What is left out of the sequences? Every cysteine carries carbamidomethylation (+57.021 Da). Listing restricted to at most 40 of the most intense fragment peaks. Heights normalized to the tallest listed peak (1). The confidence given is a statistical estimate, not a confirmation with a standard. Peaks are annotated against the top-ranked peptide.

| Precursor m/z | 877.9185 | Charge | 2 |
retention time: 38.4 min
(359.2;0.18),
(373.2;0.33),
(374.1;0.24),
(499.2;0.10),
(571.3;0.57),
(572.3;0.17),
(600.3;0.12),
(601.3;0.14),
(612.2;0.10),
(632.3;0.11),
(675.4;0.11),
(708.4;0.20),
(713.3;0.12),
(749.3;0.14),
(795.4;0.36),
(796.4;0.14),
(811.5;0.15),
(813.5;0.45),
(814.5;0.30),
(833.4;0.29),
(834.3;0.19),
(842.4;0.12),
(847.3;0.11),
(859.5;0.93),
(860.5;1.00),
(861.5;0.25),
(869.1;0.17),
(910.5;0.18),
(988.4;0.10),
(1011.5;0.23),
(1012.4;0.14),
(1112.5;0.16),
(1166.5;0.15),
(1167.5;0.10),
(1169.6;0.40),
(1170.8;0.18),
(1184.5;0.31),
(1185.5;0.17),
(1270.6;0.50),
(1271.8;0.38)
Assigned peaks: {"359.2": "y3+ +AIR", "571.3": "y5+ +PD", "708.4": "y6+ +H", "795.4": "y7+ +S", "910.5": "y8+ +D", "1011.5": "y9+ +T", "1112.5": "y10+ +T", "1169.6": "y11+ +G", "1270.6": "y12+ +T", "749.3": "y14++ +NI", "842.4": "y16++ +GE", "1184.5": "b12+", "833.4": "y16-H2O++", "1166.5": "b12-H2O+", "869.1": "p-H2O++", "572.3": "y5+ isotope", "796.4": "y7+ isotope", "1012.4": "y9+ isotope", "1170.8": "y11+ isotope", "1185.5": "b12+ isotope"}
Sequence: AGENITGTTDSHPDAIR 99%
Mods: none | Formula: C71H115N23O29 | Mass error: -0.4 ppm | Protein match: Putative ABC transport system substrate-binding protein (HNR31_001954, A0A7W0BY26) | Protein positions: 145-161 | Stretches of unproven order: G2-E3, N4-I5, P13-D14, A15-R17

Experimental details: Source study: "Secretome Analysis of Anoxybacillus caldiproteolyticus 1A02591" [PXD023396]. The sample is from Thermaerobacillus caldiproteolyticus. Conditions of this sample: strain: 1A02591; material: culture supernatant (secretome); medium: casein medium (0.3% casein, 0.2% yeast extract, artificial seawater, pH 7.5); time: 12 h growth at 55°C; extract: TCA/acetone precipitated proteins, trypsin digest; genome: JAEILW000000000. The digest was prepared with trypsin. Tandem mass spectra were obtained on LTQ Orbitrap Elite by means of CID fragmentation. The fragment scans are low resolution (about ±0.5 m/z).